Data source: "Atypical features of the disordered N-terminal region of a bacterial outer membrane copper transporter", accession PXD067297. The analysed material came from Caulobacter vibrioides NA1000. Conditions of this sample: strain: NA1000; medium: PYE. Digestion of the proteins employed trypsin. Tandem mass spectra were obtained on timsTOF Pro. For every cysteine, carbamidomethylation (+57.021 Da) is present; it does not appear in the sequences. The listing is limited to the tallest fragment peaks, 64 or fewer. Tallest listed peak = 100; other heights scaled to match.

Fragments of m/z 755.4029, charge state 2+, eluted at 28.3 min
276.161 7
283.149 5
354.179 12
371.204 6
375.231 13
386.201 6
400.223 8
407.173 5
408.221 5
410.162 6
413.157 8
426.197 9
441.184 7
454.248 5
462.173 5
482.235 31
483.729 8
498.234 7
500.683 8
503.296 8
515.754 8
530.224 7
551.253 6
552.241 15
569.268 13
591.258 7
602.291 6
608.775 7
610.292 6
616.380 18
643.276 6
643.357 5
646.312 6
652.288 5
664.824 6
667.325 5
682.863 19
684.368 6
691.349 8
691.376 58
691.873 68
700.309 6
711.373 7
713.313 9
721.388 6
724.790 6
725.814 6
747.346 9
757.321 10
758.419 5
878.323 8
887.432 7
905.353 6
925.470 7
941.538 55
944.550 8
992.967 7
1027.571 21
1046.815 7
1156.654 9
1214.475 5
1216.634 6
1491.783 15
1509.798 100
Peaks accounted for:
276.161 → y2 +TR
375.231 → y3 +V
503.296 → y4 +Q
616.380 → y5 +I
941.538 → y8 +PDI
1156.654 → y10 +QS
691.376 → y12^2 +PQ
354.179 → b4
482.235 → b5 +Q
569.268 → b6 +S
682.863 → y12-NH3^2
711.373 → y13-NH3^2
551.253 → b6-H2O
552.241 → b6-NH3
1216.634 → b12-H2O
1509.798 → precursor
691.873 → y12^2 iso1
Candidate: AGPQQSPDIIQVTR
Certainty: 99%
Other candidates: -
Formula: C64H108N20O22
Theoretical neutral mass: 1508.7947 Da
Bond coverage: 8 of 13
Source protein: Endoglucanase H (CCNA_02137, A0A0H3C9N9)
Residues: 257-270
Precursor neutral mass: 1508.791 Da
Order not shown by the fragments: A1-G2, P3-Q4, P7-I9, T13-R14